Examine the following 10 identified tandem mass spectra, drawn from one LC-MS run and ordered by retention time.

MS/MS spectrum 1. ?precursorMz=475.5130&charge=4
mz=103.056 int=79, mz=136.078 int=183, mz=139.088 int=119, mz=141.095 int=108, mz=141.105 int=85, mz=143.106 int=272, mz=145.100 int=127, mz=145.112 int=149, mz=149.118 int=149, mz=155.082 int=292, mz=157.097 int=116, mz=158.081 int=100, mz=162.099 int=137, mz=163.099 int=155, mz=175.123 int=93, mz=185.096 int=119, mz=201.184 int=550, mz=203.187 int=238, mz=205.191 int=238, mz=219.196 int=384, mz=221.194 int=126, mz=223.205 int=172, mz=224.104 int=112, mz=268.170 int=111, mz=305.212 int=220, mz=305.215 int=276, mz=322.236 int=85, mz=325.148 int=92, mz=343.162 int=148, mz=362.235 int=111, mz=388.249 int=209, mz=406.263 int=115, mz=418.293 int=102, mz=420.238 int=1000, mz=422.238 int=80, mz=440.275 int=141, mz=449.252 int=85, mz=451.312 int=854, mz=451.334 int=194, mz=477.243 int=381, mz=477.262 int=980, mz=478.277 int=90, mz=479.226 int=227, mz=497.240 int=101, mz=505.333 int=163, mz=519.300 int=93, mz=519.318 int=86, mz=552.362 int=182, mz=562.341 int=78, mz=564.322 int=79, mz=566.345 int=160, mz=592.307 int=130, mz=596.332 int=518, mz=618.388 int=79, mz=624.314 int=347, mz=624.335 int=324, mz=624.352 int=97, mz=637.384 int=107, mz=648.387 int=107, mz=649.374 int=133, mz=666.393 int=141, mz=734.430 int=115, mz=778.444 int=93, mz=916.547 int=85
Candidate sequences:
#1 (itraq8)-DGFPSGTPGLNTK(itraq8) (probable)
Peaks accounted for: {"b1": 420.238, "b2": 477.262, "y1": 451.312, "a3": 596.332, "b3": 624.335, "tag ion": 305.212, "y2": 552.362, "internal PSGT": 343.162, "y3-NH3": 649.374, "y2-NH3++": 268.170, "y3-H2O": 648.387, "y6-NH3": 916.547}

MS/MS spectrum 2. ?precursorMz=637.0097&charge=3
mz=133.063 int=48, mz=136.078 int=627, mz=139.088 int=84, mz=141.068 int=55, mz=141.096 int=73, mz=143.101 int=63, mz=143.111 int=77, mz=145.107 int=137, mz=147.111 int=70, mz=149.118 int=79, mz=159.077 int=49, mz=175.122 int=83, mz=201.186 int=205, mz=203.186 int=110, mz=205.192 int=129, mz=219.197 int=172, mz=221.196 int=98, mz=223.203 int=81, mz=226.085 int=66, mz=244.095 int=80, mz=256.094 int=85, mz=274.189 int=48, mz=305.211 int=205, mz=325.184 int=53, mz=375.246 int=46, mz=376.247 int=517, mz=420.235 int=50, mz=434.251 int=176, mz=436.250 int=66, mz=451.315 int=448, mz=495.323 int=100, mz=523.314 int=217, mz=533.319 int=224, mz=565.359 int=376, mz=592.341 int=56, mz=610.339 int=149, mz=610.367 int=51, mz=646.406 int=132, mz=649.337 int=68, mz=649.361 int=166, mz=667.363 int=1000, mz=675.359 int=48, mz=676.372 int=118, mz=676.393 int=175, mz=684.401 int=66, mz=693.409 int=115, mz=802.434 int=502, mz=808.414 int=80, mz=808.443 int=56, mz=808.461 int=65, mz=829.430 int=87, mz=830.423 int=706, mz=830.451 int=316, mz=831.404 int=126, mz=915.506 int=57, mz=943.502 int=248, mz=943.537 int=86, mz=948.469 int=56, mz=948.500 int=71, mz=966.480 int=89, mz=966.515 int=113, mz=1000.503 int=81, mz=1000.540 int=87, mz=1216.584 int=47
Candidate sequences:
#1 (itraq8)-AFSGYLGTDQNK(itraq8) (confident)
Peaks accounted for: {"b4": 667.363, "b5": 830.423, "Imm-Y": 136.078, "b1": 376.247, "a5": 802.434, "y1": 451.315, "y2": 565.359, "b6": 943.502, "b2": 523.314, "tag ion": 305.211, "y3-NH3": 676.393, "b4-H2O": 649.361, "b3": 610.339, "y3": 693.409, "y6": 966.515, "a2": 495.323, "b7": 1000.540, "y6-H2O": 948.500, "y4": 808.443, "b3-H2O": 592.341, "b9": 1216.584}

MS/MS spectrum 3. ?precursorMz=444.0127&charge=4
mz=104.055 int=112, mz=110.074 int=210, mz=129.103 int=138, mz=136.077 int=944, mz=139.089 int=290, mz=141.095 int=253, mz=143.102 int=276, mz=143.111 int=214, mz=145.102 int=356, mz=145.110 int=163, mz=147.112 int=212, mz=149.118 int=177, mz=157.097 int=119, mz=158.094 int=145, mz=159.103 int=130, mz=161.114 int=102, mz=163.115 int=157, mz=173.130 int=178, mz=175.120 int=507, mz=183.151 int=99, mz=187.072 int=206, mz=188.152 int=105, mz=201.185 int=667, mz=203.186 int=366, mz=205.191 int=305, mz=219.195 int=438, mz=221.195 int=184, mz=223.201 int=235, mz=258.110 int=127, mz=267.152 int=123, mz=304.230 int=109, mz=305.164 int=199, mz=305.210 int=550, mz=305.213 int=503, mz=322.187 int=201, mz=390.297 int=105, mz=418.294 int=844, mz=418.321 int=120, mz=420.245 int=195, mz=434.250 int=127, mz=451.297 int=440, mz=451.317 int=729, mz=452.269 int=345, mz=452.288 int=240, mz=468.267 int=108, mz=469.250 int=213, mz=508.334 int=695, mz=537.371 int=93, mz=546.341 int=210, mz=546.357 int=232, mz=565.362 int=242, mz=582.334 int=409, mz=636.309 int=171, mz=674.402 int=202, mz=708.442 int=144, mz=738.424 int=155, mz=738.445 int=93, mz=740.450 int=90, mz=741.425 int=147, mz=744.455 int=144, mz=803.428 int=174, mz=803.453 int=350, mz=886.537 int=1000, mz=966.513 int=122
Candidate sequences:
#1 (itraq8)-LQAGEYVSLGK(itraq8) (confident)
Peaks accounted for: {"Imm-Y": 136.077, "b1": 418.294, "y1": 451.317, "y2": 508.334, "tag ion": 305.210, "b5": 803.453, "b2": 546.357, "b4": 674.402, "y4": 708.442, "b6": 966.513, "a1": 390.297}

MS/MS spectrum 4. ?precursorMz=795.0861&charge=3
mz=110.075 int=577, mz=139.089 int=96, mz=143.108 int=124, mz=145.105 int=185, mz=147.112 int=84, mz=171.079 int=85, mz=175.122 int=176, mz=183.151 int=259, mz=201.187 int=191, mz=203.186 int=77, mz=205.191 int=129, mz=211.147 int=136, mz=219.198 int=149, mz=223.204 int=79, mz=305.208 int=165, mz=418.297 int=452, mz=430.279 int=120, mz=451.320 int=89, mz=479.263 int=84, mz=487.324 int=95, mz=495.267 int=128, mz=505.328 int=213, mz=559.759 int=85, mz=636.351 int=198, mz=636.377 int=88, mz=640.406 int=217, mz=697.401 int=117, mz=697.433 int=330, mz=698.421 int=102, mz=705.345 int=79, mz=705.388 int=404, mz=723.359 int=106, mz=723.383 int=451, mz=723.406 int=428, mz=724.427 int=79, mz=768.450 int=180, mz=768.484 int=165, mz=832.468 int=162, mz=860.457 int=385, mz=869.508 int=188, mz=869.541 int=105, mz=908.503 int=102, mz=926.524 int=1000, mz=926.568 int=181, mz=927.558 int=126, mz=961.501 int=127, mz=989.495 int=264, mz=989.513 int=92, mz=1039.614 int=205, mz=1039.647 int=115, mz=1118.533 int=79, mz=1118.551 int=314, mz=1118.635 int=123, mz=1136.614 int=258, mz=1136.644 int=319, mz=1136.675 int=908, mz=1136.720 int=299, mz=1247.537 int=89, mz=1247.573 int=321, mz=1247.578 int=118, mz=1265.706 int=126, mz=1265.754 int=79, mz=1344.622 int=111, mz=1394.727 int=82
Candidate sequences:
#1 (itraq8)-ISMSHEEEPLGTAGPLALAR (confident)
Peaks accounted for: {"y10": 926.524, "y12": 1136.675, "b1": 418.297, "b4": 723.406, "b4-H2O": 705.388, "b5": 860.457, "y7": 697.433, "b7": 1118.551, "b6": 989.495, "y6": 640.406, "b2": 505.328, "y11": 1039.614, "y9": 869.508, "y1": 175.122, "y8": 768.484, "a5": 832.468, "a6": 961.501, "y13": 1265.706, "y4": 430.279, "b8": 1247.578, "b9": 1344.622, "b2-H2O": 487.324, "b3": 636.377}

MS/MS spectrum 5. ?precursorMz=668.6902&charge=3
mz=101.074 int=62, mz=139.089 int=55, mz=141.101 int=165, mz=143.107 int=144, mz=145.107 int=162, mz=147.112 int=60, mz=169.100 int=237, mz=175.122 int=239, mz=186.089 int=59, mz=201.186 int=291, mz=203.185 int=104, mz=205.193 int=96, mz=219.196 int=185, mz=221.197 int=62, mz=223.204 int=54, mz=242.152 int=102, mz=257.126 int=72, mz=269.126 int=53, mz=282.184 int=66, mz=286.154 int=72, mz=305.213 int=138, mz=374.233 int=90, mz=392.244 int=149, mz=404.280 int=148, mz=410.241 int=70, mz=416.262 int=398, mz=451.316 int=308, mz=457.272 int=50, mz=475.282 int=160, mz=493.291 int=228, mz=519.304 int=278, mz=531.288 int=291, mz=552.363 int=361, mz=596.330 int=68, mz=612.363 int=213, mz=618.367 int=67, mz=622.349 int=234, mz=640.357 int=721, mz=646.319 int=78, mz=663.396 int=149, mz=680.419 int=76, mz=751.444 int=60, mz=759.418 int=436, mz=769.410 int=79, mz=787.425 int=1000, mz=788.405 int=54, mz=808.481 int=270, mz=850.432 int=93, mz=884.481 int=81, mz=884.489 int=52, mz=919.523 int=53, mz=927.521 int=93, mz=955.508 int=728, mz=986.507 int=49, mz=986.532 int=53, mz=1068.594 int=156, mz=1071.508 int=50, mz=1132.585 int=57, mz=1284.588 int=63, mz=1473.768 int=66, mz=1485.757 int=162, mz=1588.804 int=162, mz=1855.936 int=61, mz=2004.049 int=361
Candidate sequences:
#1 (itraq8)-VDVERDNLLDDLQR (confident)
Peaks accounted for: {"y3": 416.262, "prec": 2004.049, "y4": 531.288, "b2": 519.304, "y1": 175.122, "y12": 1485.757, "b11": 1588.804, "b1": 404.280, "tag ion": 305.213, "y5": 646.319, "y2-NH3": 286.154, "b3": 618.367, "b10": 1473.768, "b7": 1132.585, "y8": 986.532}

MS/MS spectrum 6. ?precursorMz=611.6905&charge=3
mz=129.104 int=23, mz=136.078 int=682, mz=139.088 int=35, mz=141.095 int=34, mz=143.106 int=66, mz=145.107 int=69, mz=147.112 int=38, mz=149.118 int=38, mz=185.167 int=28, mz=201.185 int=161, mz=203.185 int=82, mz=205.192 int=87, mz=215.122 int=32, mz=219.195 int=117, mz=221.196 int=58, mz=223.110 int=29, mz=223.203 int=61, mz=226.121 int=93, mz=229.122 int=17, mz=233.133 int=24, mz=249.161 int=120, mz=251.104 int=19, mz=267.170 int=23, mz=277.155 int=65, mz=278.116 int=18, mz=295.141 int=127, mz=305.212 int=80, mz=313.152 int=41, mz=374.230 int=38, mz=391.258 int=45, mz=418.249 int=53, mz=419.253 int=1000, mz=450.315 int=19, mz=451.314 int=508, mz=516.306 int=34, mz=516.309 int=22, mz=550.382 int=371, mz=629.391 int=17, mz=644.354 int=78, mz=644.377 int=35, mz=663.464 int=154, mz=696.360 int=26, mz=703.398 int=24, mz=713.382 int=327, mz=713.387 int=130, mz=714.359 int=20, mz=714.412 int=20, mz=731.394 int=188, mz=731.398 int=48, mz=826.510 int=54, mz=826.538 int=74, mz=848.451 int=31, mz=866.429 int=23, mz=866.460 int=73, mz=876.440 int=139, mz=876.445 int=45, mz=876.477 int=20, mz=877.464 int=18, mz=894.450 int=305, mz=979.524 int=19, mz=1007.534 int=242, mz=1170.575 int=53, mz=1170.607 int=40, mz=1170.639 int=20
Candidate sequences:
#1 (itraq8)-NPQSYLYLVK(itraq8) (confident)
Peaks accounted for: {"b1": 419.253, "Imm-Y": 136.078, "y1": 451.314, "y2": 550.382, "b5": 894.450, "b6": 1007.534, "y3": 663.464, "b4-H2O": 713.387, "tag ion": 305.212, "y4": 826.538, "a5": 866.460, "internal YL": 277.155, "b4": 731.398, "b5-H2O": 876.445, "a1": 391.258, "b7": 1170.607, "b3": 644.377, "a4": 703.398, "b2": 516.309, "b4-NH3": 714.359}

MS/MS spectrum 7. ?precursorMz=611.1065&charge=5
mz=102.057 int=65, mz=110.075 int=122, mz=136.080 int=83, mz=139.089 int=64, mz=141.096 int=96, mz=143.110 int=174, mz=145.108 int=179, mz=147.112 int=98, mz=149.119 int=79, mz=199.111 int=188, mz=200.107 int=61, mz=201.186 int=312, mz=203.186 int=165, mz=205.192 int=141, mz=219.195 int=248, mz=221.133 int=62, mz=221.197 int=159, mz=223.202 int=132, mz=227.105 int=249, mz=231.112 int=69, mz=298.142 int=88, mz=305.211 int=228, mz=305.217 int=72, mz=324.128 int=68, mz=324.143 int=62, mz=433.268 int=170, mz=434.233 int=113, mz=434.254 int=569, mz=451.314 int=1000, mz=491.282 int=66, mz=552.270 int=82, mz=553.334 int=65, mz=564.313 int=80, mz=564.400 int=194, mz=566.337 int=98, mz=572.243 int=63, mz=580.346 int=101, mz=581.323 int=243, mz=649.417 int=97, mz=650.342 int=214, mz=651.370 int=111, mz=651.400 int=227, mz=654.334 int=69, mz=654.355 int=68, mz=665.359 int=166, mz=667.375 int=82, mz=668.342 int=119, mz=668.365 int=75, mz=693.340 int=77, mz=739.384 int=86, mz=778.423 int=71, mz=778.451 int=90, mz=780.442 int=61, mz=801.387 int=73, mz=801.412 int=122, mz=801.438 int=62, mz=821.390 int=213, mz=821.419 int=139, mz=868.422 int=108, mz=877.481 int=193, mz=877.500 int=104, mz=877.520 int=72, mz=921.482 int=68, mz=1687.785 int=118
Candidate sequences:
#1 (itraq8)-EFSAETFTFHADLC(cam)TLPEAEK(itraq8) (confident)
Peaks accounted for: {"y1": 451.314, "b1": 434.254, "b2": 581.323, "tag ion": 305.211, "y3": 651.400, "b3-H2O": 650.342, "b12": 1687.785, "b5": 868.422, "y5": 877.500, "internal PEA": 298.142, "b4": 739.384, "b3": 668.365, "internal HAD": 324.128, "a2": 553.334, "y4": 780.442}

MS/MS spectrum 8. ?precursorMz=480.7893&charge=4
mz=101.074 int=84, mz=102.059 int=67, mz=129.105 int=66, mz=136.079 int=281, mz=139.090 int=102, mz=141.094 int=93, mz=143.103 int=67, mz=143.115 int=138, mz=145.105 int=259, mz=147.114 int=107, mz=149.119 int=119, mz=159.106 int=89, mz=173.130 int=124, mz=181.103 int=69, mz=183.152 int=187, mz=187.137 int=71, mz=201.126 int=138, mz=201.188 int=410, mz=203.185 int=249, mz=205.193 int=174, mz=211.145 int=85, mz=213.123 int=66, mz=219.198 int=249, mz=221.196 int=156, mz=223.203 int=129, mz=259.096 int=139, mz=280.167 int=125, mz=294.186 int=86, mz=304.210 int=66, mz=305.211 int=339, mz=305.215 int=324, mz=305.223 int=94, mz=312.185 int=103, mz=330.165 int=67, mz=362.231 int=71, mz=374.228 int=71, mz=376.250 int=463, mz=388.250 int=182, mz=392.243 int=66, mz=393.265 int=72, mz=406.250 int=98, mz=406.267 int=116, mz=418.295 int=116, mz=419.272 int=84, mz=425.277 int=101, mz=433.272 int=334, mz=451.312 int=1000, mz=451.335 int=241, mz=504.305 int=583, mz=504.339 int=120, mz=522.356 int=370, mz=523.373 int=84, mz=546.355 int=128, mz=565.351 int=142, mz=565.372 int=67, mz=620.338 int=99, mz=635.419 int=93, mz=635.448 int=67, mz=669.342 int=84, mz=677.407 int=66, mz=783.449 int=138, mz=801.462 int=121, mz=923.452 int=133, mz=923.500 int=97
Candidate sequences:
#1 (itraq8)-AQPLSLEELLAK(itraq8) (confident)
Peaks accounted for: {"y1": 451.312, "b2": 504.305, "b1": 376.250, "y2": 522.356, "tag ion": 305.211, "b5": 801.462, "internal PLSLEE": 669.342, "internal SLE": 330.165, "y3": 635.448}

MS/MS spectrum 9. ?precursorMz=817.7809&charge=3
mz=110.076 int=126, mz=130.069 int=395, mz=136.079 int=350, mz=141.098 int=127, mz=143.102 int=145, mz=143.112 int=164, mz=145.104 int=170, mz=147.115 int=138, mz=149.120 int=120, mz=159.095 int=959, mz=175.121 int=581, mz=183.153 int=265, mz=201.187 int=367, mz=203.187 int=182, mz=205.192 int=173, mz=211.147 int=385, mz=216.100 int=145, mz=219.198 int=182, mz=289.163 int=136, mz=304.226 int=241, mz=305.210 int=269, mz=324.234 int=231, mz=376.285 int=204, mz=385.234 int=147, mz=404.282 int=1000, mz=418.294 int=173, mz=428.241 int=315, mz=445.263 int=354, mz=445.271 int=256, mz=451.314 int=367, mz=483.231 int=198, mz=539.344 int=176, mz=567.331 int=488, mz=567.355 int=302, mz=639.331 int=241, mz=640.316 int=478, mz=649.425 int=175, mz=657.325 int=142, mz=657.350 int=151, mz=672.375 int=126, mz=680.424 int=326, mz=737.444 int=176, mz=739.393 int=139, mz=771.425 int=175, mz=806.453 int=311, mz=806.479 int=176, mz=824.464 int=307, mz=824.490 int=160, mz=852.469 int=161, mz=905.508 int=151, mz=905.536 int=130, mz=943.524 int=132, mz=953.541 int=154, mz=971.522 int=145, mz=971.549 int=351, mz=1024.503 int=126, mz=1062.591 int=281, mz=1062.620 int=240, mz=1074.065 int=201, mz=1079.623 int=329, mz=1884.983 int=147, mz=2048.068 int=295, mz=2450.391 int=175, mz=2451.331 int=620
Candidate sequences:
#1 (itraq8)-VYIGSFWSQPLLVPDNRR (confident)
Peaks accounted for: {"b1": 404.282, "Imm-W": 159.095, "prec": 2451.331, "y1": 175.121, "y5-NH3": 640.316, "y3": 445.263, "b6": 971.549, "y9": 1079.623, "b3": 680.424, "y3-NH3": 428.241, "b2": 567.355, "y17": 2048.068, "y9-NH3": 1062.591, "tag ion": 305.210, "y5-H2O": 639.331, "a1": 376.285, "internal PDNR": 483.231, "a2": 539.344, "b4": 737.444, "b5-H2O": 806.479, "y7-NH3": 852.469, "b5": 824.490, "b6-H2O": 953.541, "y5": 657.350, "y16": 1884.983, "y6-NH3": 739.393}

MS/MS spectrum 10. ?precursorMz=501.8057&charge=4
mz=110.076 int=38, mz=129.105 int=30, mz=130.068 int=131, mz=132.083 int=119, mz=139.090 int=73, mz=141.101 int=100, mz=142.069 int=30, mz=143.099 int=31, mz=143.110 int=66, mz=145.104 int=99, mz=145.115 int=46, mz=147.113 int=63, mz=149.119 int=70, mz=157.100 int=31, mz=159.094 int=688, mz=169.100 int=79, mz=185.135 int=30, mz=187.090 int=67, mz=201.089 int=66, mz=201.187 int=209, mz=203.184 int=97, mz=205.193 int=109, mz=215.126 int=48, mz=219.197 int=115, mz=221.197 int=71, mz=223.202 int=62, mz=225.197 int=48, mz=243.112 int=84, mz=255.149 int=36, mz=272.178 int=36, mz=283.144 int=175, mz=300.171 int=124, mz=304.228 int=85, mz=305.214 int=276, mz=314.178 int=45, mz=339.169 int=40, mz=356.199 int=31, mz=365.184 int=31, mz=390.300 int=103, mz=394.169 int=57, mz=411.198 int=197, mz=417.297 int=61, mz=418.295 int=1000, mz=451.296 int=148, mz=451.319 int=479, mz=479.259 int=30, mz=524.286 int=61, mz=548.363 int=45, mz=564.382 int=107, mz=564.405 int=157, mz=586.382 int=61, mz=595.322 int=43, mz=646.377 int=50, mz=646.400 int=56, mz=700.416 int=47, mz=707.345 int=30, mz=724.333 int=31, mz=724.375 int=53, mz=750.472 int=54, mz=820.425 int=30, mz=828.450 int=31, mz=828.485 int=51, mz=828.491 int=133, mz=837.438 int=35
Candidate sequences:
#1 (itraq8)-IPANQLAELWLK(itraq8) (confident)
Peaks accounted for: {"b1": 418.295, "Imm-W": 159.094, "y1": 451.319, "tag ion": 305.214, "internal PANQ": 411.198, "y2": 564.405, "b5": 828.491, "internal LW": 300.171, "a1": 390.300, "b3": 586.382, "y3": 750.472, "b4": 700.416, "internal PANQLA": 595.322}

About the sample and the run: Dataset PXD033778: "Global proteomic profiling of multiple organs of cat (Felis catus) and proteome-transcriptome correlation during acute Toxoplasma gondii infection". Organism: Felis catus. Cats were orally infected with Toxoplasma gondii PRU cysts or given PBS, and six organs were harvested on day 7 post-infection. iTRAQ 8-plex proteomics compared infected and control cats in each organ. Sample details: time: 7 days post-infection. The digesting enzyme was trypsin. Which instrument? TripleTOF 5600.